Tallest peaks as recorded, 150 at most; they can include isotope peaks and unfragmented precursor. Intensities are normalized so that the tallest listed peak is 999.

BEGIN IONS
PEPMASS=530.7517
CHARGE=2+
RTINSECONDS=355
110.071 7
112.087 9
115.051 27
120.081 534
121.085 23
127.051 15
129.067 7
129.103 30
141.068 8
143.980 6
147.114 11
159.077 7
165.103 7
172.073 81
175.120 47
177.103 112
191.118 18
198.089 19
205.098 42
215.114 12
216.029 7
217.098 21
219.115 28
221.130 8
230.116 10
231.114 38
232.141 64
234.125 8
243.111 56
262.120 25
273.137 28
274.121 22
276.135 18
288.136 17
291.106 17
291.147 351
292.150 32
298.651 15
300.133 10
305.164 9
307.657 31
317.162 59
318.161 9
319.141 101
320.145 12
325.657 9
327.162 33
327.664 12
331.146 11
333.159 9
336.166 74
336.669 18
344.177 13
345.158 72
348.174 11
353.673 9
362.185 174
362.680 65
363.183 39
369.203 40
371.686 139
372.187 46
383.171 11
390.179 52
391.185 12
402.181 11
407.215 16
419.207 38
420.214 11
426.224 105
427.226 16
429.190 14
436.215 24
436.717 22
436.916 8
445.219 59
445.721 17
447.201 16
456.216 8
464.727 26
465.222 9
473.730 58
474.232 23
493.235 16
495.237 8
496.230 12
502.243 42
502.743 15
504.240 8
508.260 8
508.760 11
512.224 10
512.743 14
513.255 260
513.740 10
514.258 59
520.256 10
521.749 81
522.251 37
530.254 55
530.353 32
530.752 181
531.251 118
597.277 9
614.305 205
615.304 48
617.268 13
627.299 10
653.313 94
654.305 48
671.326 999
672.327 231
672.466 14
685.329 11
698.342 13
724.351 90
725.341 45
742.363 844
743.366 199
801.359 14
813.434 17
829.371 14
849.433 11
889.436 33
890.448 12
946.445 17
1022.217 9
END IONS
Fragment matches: 175.120 (y1 +R); 232.141 (y2 +G); 369.203 (y3 +H); 426.224 (y4 +G); 513.255 (y5 +S); 614.305 (y6 +T); 307.657 (y6++); 671.326 (y7 +G); 336.166 (y7++); 742.363 (y8 +A); 371.686 (y8++); 889.436 (y9 +F); 445.219 (y9++); 946.445 (y10 +G); 473.730 (y10++); 502.243 (y11++ +G); 115.051 (b2 +GG); 172.073 (b3 +G); 319.141 (b4 +F); 390.179 (b5 +A); 447.201 (b6 +G); 829.371 (b10); 215.114 (y2-NH3); 496.230 (y5-NH3); 597.277 (y6-NH3); 298.651 (y6-H2O++); 653.313 (y7-H2O); 654.305 (y7-NH3); 327.162 (y7-H2O++); 724.351 (y8-H2O); 725.341 (y8-NH3); 362.680 (y8-H2O++); 436.215 (y9-H2O++); 464.727 (y10-H2O++); 465.222 (y10-NH3++); 493.235 (y11-H2O++); 429.190 (b6-H2O); 617.268 (b8-H2O); 291.147 (a4); 362.185 (a5); 419.207 (a6); 521.749 (p-H2O++); 530.752 (p++); 129.067 (AG internal); 141.068 (GT-H2O internal); 159.077 (GT internal); 177.103 (GF-CO internal); 191.118 (FA-CO internal); 205.098 (GF internal); 219.115 (FA internal); 230.116 (AGT internal); 262.120 (GGF internal); 276.135 (GFA internal); 333.159 (GGFA internal); 383.171 (TSGH internal); 110.071 (immonium H); 112.087 (immonium R-NH3); 120.081 (immonium F); 121.085 (immonium F isotope); 292.150 (a4 isotope); 320.145 (b4 isotope); 327.664 (y7-H2O++ isotope); 336.669 (y7++ isotope); 363.183 (y8-H2O++ isotope); 372.187 (y8++ isotope); 391.185 (b5 isotope); 420.214 (a6 isotope); 427.226 (y4 isotope); 436.717 (y9-H2O++ isotope); 445.721 (y9++ isotope); 474.232 (y10++ isotope); 502.743 (y11++ isotope); 514.258 (y5 isotope); 522.251 (p-H2O++ isotope); 531.251 (p++ isotope); 615.304 (y6 isotope); 672.327 (y7 isotope); 743.366 (y8 isotope)
Best hit: GGGFAGTSGHGR
Probability correct: 99%
Also possible: none
Mods: none
Chemical formula: C43H65N17O15
Theoretical neutral mass: 1059.4846 Da
Precursor error: +4.0 ppm
Cleavages seen: 11 of 11
Order taken from the database: none

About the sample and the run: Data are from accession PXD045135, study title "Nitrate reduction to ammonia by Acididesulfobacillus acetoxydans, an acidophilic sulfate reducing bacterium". Biological source: Acididesulfobacillus acetoxydans. Sample conditions: strain: DSM 29876; material: cells; medium: anoxic basal medium with glycerol and yeast extract; time: mid-exponential phase; treatment: sulfate as electron acceptor (20 mM sulfate). Proteolysis: trypsin. Acquisition details: instrument Orbitrap Exploris 480, fragmentation HCD.